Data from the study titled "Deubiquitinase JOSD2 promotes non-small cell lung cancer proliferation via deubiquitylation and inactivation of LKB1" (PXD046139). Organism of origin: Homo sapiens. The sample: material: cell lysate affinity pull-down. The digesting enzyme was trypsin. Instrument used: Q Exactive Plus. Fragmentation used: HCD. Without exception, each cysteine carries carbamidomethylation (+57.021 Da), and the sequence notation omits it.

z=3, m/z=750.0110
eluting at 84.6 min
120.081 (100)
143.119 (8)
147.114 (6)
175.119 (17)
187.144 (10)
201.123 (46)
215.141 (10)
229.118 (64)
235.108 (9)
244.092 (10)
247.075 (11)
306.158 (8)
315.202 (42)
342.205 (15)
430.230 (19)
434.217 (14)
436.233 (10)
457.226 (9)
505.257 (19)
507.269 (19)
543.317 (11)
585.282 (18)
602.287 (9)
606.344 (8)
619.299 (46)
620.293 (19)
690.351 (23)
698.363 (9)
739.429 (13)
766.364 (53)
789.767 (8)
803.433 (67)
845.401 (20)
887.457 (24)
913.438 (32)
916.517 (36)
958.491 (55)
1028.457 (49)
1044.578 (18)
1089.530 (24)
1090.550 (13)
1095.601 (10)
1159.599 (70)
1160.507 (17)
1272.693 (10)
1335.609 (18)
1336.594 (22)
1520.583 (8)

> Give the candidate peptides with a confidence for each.
IPFGITEEAMMDFFNAQMR
Confidence: very high, 99%

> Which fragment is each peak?
120.081 Imm-F
958.491 b9
766.364 y6
1028.457 y8
619.299 y5
913.438 y7
1089.530 b10
887.457 b8
505.257 y4
1335.609 b12
175.119 y1
434.217 y3
247.075 int(MD)
187.144 int(IT-CO)
215.141 int(IT)
457.226 y7++
306.158 y2

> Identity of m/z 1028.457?
At m/z 1028.457: y8, corresponding to the last 8 residues (DFFNAQMR), charge 1+.

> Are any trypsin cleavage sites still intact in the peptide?
Zero missed sites.

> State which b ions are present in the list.
b8, b9, b10 and b12.